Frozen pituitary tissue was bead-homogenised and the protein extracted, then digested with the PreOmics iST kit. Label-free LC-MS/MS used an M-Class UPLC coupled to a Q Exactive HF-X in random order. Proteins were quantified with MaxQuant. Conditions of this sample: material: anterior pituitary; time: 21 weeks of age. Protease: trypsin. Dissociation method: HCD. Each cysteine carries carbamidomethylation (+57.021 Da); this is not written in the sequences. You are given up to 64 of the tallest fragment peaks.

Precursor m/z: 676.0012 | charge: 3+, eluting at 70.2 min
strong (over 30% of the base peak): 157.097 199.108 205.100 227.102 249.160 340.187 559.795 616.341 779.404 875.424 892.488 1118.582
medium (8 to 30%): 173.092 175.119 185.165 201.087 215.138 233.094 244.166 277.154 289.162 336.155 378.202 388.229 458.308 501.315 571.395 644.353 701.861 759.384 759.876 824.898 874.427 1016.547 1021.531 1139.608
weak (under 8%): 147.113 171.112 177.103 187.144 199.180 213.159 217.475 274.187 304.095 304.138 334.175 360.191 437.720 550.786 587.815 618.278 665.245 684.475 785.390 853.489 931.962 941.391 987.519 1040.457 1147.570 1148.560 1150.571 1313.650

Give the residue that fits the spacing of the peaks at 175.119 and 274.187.
Spacing 99.068 -> valine (V), residue mass 99.068.

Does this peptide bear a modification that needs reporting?
None to report.

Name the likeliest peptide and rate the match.
YLTMDDLTTAVEENRVR, 99%

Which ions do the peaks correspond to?
y_1 175.119, a_2 249.160, y_2 274.187, b_2 277.154, b_3-18 360.191, b_3 378.202, y_10(2+) 587.815, y_11(2+) 644.353, y_12(2+) 701.861, y_13(2+) 759.384, y_6-17 785.390, y_14(2+) 824.898, y_15(2+) 875.424, y_16(2+) 931.962
Apparently also in the isolation window: TMPELYDLVNR/2 at m/z 675.84, with b_2 233.094, y_2 289.162, y_3 388.229, y_4 501.315, y_5 616.341, y_6 779.404, y_7 892.488, y_8 1021.531, y_9 1118.582